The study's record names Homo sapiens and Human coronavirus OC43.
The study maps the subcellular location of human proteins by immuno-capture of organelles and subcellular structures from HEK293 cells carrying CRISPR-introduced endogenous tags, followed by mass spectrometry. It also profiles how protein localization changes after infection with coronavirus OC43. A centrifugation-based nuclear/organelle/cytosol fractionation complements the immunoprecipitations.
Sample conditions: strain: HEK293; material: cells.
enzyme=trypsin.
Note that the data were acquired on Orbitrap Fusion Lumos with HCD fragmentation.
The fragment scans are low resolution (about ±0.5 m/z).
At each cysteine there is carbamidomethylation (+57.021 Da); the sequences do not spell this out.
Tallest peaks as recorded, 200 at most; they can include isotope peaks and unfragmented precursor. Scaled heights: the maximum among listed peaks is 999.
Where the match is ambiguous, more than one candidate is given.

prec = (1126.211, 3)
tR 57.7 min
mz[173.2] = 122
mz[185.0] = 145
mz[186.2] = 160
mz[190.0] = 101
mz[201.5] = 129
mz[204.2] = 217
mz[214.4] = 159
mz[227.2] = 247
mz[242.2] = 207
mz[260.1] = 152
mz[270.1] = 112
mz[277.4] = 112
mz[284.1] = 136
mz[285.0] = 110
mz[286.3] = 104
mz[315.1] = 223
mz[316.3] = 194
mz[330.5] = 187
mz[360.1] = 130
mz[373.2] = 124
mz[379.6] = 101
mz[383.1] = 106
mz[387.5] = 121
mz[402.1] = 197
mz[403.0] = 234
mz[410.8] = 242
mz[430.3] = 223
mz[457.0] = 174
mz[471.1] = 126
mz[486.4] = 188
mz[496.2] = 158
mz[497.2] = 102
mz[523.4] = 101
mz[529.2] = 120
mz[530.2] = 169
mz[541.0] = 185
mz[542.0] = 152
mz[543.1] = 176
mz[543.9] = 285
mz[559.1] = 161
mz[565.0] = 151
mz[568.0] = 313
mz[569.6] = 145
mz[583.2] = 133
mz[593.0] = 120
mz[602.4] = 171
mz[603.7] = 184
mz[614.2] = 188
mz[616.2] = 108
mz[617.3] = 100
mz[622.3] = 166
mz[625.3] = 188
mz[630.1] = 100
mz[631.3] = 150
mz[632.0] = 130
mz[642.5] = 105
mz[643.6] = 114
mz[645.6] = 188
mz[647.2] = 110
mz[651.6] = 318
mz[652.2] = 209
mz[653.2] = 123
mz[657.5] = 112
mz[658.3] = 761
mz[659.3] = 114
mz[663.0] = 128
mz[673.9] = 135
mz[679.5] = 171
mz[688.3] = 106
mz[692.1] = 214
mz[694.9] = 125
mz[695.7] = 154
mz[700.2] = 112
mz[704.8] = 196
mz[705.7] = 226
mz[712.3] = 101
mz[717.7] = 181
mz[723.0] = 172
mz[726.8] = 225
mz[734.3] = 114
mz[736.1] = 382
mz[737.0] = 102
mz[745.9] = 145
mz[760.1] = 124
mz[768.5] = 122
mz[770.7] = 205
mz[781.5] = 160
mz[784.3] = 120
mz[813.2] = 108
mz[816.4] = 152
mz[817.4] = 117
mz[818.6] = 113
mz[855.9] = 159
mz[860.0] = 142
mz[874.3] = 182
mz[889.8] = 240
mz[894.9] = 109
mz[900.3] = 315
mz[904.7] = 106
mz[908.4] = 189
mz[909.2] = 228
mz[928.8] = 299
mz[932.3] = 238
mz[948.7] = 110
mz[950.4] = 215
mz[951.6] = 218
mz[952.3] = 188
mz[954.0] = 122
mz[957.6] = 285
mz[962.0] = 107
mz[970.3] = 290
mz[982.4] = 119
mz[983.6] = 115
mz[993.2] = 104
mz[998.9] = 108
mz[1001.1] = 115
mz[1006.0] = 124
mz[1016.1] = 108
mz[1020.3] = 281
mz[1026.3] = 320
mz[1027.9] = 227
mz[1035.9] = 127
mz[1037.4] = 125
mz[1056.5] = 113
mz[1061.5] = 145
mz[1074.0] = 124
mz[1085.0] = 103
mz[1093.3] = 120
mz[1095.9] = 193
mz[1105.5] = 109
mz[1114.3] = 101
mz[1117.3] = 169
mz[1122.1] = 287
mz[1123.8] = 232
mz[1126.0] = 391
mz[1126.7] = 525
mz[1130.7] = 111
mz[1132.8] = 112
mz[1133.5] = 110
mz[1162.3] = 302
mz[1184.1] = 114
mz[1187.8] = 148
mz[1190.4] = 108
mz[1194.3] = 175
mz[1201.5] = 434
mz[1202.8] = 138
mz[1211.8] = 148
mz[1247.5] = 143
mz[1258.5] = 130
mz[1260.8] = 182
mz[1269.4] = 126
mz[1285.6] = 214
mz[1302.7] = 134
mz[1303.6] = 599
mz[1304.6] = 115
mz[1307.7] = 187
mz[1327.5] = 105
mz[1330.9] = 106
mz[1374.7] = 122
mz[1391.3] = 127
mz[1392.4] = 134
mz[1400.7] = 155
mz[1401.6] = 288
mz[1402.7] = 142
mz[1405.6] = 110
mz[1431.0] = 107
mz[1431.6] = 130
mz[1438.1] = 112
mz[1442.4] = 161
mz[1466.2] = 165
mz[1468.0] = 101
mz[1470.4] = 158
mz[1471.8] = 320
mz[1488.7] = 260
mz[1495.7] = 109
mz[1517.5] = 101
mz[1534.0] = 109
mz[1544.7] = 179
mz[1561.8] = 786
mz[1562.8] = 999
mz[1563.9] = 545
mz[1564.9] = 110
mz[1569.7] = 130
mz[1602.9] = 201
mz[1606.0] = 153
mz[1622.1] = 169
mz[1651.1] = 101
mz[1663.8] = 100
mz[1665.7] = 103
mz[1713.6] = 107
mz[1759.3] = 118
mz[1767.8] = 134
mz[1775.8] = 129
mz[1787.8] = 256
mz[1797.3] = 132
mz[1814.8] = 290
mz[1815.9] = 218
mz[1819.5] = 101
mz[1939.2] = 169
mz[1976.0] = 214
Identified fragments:
a2 or y2-H2O	242.2
y2	260.1
b2	270.1
y3	373.2
b5	529.2
b10^2	543.9
y5	631.3
b12^2	651.6
b6	658.3
b6 isotope	659.3
b9	957.6
y8	1020.3
y9	1133.5
b11	1201.5
y10	1247.5
b12	1302.7
b13	1401.6
b13 isotope	1402.7
b26^2	1438.1
b14	1488.7
y13	1562.8
y13 isotope	1563.9
y15	1775.8
b17	1814.8
b17 isotope	1815.9
y17	1976.0
Proposed peptides:
* RLSATEPSDEDTVSLNVPMSNIMEEEQ(deam)IIK [0.95]
Calculated monoisotopic mass: 3375.6062 Da | Matched intensity: 19% | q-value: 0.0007 | Organism: Homo sapiens | Neutral mass: 3375.611 Da | Order taken from the database: R1-L2, S3-T5, P7-D9, N16-V17, P18-S20, M23-E25, I29-K30